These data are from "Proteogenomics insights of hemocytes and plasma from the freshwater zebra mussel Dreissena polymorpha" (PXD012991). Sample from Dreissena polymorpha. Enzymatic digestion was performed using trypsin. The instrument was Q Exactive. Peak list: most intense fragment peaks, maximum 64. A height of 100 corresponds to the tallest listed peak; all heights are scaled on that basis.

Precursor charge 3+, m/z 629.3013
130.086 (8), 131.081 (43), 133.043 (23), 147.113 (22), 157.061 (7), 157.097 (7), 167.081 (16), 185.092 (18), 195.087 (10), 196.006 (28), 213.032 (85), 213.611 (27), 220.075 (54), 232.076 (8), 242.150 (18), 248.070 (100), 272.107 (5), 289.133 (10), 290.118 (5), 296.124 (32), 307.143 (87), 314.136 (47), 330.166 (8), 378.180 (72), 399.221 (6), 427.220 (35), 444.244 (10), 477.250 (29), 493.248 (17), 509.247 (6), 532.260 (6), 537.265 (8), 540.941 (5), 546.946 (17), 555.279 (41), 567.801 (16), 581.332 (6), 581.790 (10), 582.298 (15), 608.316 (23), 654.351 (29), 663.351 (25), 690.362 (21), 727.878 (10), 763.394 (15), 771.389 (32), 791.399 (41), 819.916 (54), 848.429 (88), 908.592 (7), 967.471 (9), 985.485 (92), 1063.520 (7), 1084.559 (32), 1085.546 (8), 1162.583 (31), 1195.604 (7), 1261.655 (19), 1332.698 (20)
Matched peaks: 147.11 is y(1) +K, 307.14 is y(2) +C(+57.02), 378.18 is y(3) +A, 477.25 is y(4) +V, 690.36 is y(7) +GGV, 791.40 is y(8) +T, 848.43 is y(9) +G, 985.49 is y(10) +H, 493.25 is y(10)^2+, 1084.56 is y(11) +V, 663.35 is y(13)^2+ +LQ, 727.88 is y(14)^2+ +E, 771.39 is y(15)^2+ +S, 819.92 is y(16)^2+ +P, 546.95 is y(16)^3+, 248.07 is b(2) +SC(+57.02), 130.09 is y(1)-NH3, 289.13 is y(2)-H2O, 290.12 is y(2)-NH3, 967.47 is y(10)-H2O, 654.35 is y(13)-H2O^2+, 220.08 is a(2), 157.10 is int GV, 167.08 is int PS-H2O, 185.09 is int PS, 195.09 is int HG, 232.08 is int AC(+57.02), 242.15 is int LQ, 296.12 is int PSE-H2O, 314.14 is int PSE, 330.17 is int SEL, 427.22 is int PSEL, 555.28 is int PSELQ, 133.04 is Imm-C(cam)
Assignment: SC(+57.02)PSELQVHGTGGVVAC(+57.02)K (confident)
Elemental formula: C77H128N24O27S2
Share of listed intensity explained: 73%
Cleavages seen: 13 of 17
From protein: Thaumatin-like protein (DPMN_098697, A0A9D4LCL7)
Protein positions: 155-172
Precursor neutral mass: 1884.882 Da
Order taken from the database: S1-C2, L6-Q7, G12-V14